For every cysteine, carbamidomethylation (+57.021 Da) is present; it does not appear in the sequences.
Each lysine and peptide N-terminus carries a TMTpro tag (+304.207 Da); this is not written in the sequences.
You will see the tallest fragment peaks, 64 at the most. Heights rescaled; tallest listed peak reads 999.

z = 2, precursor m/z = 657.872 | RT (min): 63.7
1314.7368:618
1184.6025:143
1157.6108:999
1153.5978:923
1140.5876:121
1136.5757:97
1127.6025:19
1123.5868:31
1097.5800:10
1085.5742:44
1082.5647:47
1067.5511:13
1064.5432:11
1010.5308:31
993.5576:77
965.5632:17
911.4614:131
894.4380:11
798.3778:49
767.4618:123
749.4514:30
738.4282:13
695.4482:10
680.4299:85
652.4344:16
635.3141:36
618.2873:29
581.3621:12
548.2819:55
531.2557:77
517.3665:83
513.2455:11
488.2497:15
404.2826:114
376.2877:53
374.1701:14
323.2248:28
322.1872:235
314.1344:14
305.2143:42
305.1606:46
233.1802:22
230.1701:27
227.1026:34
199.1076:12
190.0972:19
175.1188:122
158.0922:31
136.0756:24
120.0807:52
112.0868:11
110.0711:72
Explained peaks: 112.09 -> imm. R-NH3 | 120.08 -> imm. F | 136.08 -> imm. Y | 158.09 -> y1-NH3 | 175.12 -> y1 | 305.16 -> y2-NH3 | 305.21 -> cleaved tag | 314.13 -> internal SPE | 322.19 -> y2 | 374.17 -> internal PEF | 376.29 -> a1 | 404.28 -> b1 | 517.37 -> b2 | 531.26 -> y4-NH3 | 548.28 -> y4 | 618.29 -> y5-NH3 | 635.31 -> y5 | 652.43 -> a3 | 680.43 -> b3 | 749.45 -> b4-H2O | 767.46 -> b4 | 798.38 -> y6 | 894.44 -> y7-NH3 | 911.46 -> y7 | 965.56 -> a6 | 993.56 -> b6 | 1314.74 -> precursor
Call: VLYSPEFR [99%]
Chemical formula: C56[13C]7H96N12[15N]2O16
Monoisotopic mass: 1313.7304 Da
Intensity explained: 44%
Bonds covered: 6 of 7
Neutral mass: 1313.729 Da
Residues whose order the peaks leave open: P5-E6

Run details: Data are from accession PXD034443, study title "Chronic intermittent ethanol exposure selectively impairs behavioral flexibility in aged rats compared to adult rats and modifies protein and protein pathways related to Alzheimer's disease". Source species: Rattus norvegicus. Sample details: material: hippocampus; time: aged (70 weeks old at start); tmt mix: ethanol gavage and water gavage rats; fraction: 8. Enzyme: trypsin. Note that the instrument was Q Exactive HF.